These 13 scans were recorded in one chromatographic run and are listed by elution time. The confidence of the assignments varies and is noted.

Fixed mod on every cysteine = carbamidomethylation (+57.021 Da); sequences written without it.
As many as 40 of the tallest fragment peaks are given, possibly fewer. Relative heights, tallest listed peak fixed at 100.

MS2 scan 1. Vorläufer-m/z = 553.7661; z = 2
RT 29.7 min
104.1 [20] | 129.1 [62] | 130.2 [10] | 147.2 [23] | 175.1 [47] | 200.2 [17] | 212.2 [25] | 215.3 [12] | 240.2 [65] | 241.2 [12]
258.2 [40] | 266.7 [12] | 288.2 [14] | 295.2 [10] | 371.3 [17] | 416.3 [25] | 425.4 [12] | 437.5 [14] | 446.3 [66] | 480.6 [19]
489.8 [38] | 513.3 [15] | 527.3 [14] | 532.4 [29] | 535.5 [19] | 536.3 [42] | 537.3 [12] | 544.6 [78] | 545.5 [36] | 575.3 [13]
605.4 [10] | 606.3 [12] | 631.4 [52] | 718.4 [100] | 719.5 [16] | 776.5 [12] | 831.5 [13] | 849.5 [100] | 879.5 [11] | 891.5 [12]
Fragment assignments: y1 = 175.1 | y2 = 288.2 | y3 = 416.3 | y5 = 631.4 | y6 = 718.4 | y7 = 849.5 | y7(2+) = 425.4 | b2 = 258.2 | y4-17 = 527.3 | b2-18 = 240.2 | b3-18 = 371.3 | precursor-18(2+) = 544.6 | imm(M) = 104.1 | y6+i = 719.5
Shortlist: {"EQMSSQQIR": 0.99}
Precursor error: -0.9 ppm | Order not shown by the fragments: E1-Q2, S5-Q6

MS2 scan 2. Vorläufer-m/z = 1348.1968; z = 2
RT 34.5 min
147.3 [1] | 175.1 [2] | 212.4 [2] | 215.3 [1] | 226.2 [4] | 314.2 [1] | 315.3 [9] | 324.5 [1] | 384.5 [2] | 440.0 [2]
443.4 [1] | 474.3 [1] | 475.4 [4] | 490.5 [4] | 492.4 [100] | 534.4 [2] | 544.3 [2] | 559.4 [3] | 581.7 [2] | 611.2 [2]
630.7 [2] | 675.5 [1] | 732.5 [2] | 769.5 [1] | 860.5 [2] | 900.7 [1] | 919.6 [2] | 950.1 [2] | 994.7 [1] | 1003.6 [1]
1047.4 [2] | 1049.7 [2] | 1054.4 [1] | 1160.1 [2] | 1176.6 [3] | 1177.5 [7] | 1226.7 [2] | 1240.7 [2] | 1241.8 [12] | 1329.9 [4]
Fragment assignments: none made
Shortlist: no peptide assigned

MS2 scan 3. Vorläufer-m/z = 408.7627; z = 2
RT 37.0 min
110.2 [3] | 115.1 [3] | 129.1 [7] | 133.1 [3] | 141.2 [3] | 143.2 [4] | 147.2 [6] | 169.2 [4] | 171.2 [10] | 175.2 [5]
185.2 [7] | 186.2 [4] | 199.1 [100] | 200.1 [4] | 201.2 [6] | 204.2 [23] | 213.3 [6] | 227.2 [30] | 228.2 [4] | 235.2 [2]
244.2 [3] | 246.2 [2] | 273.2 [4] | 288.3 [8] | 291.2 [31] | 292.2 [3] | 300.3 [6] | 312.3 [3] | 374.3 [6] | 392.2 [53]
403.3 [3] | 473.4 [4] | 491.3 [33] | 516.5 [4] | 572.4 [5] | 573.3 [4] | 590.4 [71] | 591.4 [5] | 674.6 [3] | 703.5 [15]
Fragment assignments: y1 = 147.2 | y2 = 204.2 | y3 = 291.2 | y4 = 392.2 | y5 = 491.3 | y5(2+) = 246.2 | y6 = 590.4 | y7 = 703.5 | b2 = 227.2 | y1-18 = 129.1 | y3-18 = 273.2 | y4-18 = 374.3 | y5-18 = 473.4 | y6-18 = 572.4 | a2 = 199.1 | y6+i = 591.4
Shortlist: {"IIVVTSGK": 0.99}
Precursor error: -1.0 ppm | Order not shown by the fragments: none

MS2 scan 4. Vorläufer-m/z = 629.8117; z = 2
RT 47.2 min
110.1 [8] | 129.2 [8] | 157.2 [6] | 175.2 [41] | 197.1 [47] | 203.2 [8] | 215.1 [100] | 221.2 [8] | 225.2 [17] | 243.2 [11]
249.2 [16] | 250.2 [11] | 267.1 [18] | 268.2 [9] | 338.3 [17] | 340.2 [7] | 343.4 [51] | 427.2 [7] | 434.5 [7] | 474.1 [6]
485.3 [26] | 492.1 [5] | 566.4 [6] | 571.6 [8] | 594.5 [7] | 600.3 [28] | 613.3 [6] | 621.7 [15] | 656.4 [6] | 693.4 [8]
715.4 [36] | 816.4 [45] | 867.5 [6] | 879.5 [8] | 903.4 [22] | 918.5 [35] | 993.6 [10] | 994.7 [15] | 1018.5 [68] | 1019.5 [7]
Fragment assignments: none made
Shortlist: no peptide assigned

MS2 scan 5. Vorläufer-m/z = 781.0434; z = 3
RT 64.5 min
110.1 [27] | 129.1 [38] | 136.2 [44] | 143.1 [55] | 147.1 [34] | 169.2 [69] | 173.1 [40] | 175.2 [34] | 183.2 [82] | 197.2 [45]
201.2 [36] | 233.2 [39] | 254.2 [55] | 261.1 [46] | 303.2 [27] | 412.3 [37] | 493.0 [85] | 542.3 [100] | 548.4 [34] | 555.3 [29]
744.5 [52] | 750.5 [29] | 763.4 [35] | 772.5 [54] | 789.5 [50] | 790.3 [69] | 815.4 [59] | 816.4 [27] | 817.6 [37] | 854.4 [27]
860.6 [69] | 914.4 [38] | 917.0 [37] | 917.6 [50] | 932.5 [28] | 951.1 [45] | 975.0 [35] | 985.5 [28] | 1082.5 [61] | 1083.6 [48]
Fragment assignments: none made
Shortlist: no peptide assigned

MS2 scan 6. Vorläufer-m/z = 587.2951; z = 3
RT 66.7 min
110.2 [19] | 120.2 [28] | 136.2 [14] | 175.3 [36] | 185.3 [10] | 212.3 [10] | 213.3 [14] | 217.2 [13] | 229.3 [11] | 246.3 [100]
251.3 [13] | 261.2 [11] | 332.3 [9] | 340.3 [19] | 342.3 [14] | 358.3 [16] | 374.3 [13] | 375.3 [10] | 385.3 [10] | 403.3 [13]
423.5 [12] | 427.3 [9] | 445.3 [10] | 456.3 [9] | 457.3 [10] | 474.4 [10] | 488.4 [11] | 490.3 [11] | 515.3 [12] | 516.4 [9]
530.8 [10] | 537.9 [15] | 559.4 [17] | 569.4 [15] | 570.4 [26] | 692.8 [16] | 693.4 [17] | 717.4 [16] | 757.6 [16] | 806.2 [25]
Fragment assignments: none made
Shortlist: unassigned

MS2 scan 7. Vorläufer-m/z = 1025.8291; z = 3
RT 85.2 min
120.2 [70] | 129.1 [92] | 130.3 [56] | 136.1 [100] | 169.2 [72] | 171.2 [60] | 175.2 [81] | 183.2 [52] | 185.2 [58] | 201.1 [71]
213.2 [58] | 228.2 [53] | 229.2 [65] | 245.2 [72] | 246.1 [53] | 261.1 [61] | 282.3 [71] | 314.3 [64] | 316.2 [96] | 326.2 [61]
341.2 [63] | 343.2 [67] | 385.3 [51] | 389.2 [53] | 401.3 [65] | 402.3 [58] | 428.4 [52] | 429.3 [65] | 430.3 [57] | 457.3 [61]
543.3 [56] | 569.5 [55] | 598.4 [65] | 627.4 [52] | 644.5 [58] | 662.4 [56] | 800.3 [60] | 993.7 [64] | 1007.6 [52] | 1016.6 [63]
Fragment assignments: none made
Shortlist: no reliable match

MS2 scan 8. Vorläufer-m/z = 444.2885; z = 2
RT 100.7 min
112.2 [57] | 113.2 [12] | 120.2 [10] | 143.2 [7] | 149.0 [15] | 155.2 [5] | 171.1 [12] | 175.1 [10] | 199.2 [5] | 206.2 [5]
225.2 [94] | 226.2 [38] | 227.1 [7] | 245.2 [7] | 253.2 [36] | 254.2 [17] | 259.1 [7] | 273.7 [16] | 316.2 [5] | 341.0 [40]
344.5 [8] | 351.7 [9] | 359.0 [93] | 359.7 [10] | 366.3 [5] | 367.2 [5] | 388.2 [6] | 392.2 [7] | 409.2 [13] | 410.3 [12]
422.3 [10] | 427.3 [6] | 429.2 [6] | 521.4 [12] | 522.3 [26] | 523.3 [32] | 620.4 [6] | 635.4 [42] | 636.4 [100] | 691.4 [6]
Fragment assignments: none made
Shortlist: no peptide assigned

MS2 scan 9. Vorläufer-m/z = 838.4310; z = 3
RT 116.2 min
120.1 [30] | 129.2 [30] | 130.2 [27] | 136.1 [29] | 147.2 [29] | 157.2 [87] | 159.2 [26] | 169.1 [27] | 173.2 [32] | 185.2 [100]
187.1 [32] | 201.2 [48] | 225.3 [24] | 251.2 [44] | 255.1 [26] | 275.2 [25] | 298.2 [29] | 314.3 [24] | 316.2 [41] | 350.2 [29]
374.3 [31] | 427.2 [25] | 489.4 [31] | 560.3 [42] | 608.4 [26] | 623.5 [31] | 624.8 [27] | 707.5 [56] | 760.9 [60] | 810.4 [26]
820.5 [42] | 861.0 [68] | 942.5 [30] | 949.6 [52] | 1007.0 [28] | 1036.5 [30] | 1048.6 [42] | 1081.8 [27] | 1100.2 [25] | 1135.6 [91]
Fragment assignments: none made
Shortlist: no peptide assigned

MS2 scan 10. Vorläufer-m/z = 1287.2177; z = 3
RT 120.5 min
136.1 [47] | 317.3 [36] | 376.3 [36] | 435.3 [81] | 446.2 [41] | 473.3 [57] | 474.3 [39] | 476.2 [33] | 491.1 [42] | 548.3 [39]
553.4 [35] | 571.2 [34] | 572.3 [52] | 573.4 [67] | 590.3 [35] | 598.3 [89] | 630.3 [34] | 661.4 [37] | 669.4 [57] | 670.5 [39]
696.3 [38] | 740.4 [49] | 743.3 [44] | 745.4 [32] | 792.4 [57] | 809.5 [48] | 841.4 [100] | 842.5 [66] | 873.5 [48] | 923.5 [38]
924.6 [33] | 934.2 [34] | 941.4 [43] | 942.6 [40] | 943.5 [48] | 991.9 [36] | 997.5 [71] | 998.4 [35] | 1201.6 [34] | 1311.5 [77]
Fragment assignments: none made
Shortlist: none found

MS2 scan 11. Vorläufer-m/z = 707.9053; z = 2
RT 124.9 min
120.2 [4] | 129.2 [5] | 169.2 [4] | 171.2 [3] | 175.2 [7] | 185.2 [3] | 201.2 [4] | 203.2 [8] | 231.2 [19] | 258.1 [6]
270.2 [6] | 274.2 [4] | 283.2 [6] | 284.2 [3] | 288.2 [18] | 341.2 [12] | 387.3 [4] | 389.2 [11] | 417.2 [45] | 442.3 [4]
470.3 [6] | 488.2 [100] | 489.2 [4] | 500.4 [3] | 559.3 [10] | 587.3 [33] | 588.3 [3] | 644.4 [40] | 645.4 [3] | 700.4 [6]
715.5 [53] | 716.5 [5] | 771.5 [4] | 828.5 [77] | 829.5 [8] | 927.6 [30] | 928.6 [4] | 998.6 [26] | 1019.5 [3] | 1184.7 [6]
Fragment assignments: none made
Shortlist: unknown

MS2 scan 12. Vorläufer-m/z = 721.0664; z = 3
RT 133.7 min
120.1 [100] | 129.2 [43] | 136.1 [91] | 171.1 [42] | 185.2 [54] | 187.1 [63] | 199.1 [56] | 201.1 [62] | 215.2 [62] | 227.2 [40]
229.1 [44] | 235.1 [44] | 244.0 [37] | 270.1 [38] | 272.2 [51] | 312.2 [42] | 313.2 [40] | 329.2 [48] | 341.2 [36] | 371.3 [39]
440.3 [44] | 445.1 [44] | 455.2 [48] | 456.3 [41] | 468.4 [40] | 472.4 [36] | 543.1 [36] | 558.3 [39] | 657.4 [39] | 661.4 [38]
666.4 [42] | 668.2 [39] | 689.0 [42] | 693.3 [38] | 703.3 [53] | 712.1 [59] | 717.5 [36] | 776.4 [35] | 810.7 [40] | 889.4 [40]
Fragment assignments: none made
Shortlist: unassigned

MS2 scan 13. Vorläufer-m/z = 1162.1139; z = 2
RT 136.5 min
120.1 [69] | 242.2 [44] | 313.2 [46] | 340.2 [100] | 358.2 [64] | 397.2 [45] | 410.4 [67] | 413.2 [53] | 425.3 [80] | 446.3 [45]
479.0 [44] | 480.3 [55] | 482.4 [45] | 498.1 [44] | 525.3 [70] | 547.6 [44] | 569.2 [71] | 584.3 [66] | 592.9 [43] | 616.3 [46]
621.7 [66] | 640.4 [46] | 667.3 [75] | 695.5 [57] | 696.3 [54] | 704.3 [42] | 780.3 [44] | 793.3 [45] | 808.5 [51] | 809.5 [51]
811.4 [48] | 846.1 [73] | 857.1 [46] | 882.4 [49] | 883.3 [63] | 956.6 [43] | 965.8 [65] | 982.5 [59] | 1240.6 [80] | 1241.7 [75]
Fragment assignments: none made
Shortlist: unknown

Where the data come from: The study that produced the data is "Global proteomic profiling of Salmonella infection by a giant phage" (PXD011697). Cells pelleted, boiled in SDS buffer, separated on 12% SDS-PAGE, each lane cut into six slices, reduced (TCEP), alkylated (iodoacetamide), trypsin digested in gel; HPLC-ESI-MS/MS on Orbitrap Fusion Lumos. Sample details: organism: Salmonella enterica serovar Typhimurium; material: cells; medium: M9CA medium with glucose. Enzyme used for proteolysis: trypsin. Spectra were acquired on Orbitrap Fusion Lumos. Fragments were measured at unit resolution, so match them within 0.5 m/z.